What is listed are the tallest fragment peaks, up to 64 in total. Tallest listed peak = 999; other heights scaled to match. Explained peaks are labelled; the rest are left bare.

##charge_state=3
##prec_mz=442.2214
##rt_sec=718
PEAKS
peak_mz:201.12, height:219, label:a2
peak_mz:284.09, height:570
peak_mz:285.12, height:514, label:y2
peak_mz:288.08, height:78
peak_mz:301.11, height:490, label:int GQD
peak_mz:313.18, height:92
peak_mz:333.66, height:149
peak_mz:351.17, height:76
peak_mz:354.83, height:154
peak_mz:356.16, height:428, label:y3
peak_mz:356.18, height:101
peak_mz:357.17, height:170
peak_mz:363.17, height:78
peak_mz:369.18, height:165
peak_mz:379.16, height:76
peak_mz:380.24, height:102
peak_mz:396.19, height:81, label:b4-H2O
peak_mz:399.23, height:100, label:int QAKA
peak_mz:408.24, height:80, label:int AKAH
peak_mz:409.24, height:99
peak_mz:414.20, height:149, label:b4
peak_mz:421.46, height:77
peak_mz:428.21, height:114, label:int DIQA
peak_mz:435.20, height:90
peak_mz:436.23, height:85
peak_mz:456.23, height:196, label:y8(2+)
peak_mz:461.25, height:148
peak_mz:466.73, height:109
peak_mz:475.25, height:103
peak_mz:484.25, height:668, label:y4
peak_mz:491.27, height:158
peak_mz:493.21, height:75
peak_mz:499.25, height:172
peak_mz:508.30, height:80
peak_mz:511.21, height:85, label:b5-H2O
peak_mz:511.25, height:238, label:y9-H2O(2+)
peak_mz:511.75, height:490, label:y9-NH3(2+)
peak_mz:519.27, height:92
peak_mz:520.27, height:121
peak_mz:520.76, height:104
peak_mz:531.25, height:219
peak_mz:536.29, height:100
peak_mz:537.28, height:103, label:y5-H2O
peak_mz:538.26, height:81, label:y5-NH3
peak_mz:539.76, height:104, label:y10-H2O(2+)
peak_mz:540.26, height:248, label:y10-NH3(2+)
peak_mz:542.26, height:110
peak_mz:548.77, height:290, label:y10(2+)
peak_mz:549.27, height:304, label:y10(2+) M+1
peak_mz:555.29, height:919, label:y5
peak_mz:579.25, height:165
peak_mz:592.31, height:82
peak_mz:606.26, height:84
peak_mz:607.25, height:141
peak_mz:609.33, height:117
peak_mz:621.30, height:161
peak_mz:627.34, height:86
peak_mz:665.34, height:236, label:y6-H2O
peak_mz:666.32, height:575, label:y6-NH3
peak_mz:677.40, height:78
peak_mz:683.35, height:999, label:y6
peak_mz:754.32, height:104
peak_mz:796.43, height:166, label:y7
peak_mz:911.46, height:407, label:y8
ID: EVGQDIQAKAHE
Estimated confidence: near certain, 99%
Modified residues: none | Formula: C55H89N17O21 | Monoisotopic mass: 1323.6419 Da | Precursor error: +0.4 ppm | Matched intensity: 63% | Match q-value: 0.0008 | Protein: P24 oleosin (LOC101509783, A0A1S2XJM3) | Residues: 177-188 | Measured neutral mass: 1323.642 Da

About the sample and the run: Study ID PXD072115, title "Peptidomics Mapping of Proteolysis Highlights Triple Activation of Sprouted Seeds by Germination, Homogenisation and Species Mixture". The peptides were measured on timsTOF Pro.